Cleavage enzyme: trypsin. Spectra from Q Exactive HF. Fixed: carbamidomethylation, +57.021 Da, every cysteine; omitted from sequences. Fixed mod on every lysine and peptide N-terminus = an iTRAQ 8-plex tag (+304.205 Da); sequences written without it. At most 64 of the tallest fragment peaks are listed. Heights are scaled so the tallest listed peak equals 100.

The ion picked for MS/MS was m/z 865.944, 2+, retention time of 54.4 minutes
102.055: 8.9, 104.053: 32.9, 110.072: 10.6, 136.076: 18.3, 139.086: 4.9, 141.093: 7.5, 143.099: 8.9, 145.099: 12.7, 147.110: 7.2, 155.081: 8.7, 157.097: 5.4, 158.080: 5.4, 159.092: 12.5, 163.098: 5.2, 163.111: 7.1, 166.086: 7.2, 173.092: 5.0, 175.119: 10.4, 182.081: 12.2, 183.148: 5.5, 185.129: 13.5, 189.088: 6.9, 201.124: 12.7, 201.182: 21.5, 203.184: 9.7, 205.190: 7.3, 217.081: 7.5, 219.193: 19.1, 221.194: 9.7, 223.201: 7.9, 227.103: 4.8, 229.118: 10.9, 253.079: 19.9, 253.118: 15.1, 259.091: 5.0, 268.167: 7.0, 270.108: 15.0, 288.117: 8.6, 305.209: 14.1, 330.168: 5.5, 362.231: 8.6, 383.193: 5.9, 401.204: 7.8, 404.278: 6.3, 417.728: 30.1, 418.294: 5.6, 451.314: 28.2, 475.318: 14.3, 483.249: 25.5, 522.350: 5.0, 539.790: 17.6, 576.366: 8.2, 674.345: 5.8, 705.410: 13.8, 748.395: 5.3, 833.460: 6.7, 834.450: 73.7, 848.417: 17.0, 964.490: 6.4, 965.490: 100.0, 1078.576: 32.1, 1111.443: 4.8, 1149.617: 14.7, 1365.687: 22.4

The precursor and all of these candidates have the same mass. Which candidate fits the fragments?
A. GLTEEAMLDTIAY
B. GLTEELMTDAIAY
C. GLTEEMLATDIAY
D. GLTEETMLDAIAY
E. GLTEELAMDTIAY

Candidate C. The b and y ions that match come to 9 for A, 9 for B, 11 for C, 8 for D and 9 for E.

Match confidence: very strong
Peak assignments: 102.055 (imm. E), 104.053 (imm. M), 136.076 (imm. Y), 155.081 (AT-H2O internal), 173.092 (AT internal), 182.081 (y1), 185.129 (LA internal), 189.088 (TD-CO internal), 201.124 (DI-CO internal), 217.081 (TD internal), 229.118 (DI internal), 253.118 (y2), 259.091 (EE internal), 270.108 (ATD-H2O internal), 288.117 (ATD internal), 330.168 (TDI internal), 362.231 (b1), 401.204 (LATD internal), 475.318 (b2), 576.366 (b3), 705.410 (b4), 834.450 (b5), 965.490 (b6), 1078.576 (b7), 1149.617 (b8), 1365.687 (b10)